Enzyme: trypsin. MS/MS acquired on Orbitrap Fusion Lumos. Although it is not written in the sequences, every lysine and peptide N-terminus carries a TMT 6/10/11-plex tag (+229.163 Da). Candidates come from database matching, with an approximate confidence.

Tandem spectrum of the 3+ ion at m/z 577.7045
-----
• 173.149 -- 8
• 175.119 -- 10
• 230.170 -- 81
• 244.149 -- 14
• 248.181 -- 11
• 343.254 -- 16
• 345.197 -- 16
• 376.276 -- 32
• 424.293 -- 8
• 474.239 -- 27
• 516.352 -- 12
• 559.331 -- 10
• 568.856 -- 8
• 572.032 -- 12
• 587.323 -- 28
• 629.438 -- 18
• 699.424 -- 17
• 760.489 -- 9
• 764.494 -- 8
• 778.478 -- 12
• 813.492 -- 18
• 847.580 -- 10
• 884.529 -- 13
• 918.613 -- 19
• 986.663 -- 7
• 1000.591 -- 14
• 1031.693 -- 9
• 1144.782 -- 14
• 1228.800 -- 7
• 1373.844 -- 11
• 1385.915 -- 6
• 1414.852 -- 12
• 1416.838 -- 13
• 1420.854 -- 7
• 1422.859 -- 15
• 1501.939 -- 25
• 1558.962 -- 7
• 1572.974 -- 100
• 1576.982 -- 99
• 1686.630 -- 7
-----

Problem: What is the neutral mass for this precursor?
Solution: It comes to 1730.092 Da, via (m/z − 1.00728) × 3.

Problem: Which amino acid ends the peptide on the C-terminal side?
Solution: Lysine, i.e. K.

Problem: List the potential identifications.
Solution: DEILLANKK - 0.99

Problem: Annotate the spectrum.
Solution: 230.170 -> cleaved tag; 376.276 -> y1; 587.323 -> b3; 474.239 -> b2; 918.613 -> y4; 629.438 -> y7^2+; 813.492 -> b5; 345.197 -> b1; 1144.782 -> y6; 884.529 -> b6; 516.352 -> y5^2+; 572.032 -> parent-NH3^3+; 847.580 -> y3; 559.331 -> a3; 1031.693 -> y5; 424.293 -> y3^2+

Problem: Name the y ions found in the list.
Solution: y1, y3, y4, y5, y6 and y7.

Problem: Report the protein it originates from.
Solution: Delta-1-pyrroline-5-carboxylate synthase (ALDH18A1, A0A8P0NAS4), residues 404 to 412.